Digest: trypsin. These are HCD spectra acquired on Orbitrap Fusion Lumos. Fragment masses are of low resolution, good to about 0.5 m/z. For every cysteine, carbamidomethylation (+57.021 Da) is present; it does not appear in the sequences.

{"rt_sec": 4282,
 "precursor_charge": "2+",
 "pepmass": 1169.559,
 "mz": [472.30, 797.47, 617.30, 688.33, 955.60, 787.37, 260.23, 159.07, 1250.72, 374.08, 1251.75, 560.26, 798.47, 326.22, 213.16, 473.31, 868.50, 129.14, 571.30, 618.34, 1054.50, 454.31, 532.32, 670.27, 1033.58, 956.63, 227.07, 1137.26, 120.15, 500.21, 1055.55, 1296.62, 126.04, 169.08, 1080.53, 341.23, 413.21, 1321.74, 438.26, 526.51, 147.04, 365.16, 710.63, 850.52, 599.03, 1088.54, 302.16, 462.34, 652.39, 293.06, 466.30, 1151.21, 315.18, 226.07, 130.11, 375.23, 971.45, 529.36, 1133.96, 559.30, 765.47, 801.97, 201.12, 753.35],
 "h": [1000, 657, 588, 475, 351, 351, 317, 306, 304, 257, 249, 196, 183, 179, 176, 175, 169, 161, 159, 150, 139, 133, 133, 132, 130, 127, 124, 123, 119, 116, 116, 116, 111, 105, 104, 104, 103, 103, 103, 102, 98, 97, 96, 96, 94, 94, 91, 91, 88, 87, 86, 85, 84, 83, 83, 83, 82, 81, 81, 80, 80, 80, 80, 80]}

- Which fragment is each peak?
  147.04: y1 +K; 260.23: y2 +I; 375.23: y3 +D; 472.30: y4 +P; 571.30: y5 +V; 797.47: y7 +PE; 868.50: y8 +A; 955.60: y9 +S; 1054.50: y10 +V; 1250.72: y12 +PV; 1321.74: y13 +A; 374.08: b3 +[Acetyl]-SED; 560.26: b4 +W; 617.30: b5 +G; 688.33: b6 +A; 787.37: b7 +V; 1088.54: b10 +DDA; 129.14: y1-H2O; 454.31: y4-H2O; 850.52: y8-H2O; 670.27: b6-H2O; 532.32: a4; 159.07: immonium W; 473.31: y4 13C; 618.34: b5 13C; 798.47: y7 13C; 956.63: y9 13C; 1055.55: y10 13C; 1251.75: y12 13C

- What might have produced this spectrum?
  [Acetyl]-SEDWGAVDDAPVVSAPEVPDIK
Reliability: confident, 99%

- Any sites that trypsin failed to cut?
  No missed sites.

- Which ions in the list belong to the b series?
  b3, b4, b5, b6, b7 and b10.